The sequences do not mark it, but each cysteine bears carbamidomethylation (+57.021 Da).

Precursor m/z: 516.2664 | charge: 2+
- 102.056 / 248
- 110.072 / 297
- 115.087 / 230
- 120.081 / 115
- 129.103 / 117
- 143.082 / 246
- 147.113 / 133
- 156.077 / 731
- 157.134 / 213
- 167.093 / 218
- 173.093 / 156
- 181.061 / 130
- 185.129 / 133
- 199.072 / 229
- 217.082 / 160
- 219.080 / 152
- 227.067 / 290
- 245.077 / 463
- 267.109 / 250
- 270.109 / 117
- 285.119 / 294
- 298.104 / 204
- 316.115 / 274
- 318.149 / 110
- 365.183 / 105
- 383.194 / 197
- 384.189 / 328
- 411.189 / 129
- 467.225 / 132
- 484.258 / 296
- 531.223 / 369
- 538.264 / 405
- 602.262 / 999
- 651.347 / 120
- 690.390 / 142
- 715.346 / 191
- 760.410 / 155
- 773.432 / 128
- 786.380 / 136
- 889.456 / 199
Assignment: AAEEEEILK
Confidence in the match: likely
Runners-up: AAELEEELK [long shot]
Peak labels for the leading candidate: 102.056 (immonium E); 143.082 (b2); 115.087 (a2); 889.456 (y7); 760.410 (y6); 147.113 (y1); 129.103 (y1-18)

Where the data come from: Experimental condition: organism: Gallus gallus; fraction: high-pH fraction 7. Enzymatic digestion was performed using trypsin. Note that the data were acquired on Q Exactive with HCD fragmentation.